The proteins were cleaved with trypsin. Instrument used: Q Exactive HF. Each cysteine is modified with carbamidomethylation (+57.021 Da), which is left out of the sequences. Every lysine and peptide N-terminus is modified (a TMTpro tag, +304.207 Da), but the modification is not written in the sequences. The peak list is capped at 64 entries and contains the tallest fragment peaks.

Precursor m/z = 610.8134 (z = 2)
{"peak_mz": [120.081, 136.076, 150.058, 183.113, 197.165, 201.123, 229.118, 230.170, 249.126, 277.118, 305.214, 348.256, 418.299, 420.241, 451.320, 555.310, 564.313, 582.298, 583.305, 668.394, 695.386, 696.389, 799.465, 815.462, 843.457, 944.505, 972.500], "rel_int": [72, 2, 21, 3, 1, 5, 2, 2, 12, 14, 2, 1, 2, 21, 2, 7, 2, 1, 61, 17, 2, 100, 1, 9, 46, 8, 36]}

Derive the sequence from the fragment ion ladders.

Neutral mass 1219.612 Da (precursor m/z 610.8134, 2+).

b ladder from the N-terminus, baseline proton = 1.007:
b1 420.241: +419.234 = D with the terminal +304.21
b2 583.305: +163.064 = Y
b3 696.389: +113.084 = L/I
b4 843.457: +147.068 = F
b5 972.500: +129.043 = E
Between the last b ion and the whole peptide (MH+ - H2O): 230.11 = a gap, perhaps E + T, or M + V

What the steps support is DYLFE[230.11]; they leave the rest open. Leu and Ile weigh the same, so both are written L.

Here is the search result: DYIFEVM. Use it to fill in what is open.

The gap of 230.11 is VM, calculated 230.109.
The whole peptide comes to 1219.612 Da, against 1219.612 measured.

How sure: 0.99
Fragment ions:
m/z 150.058: y1
m/z 249.126: y2
m/z 420.241: b1
m/z 583.305: b2
m/z 696.389: b3
m/z 843.457: b4
m/z 972.500: b5
m/z 555.310: a2
m/z 668.394: a3
m/z 815.462: a4
m/z 944.505: a5
m/z 201.123: int(EV-CO)
m/z 229.118: int(EV)
m/z 277.118: int(FE)
m/z 120.081: imm. F
m/z 136.076: imm. Y
m/z 305.214: cleaved tag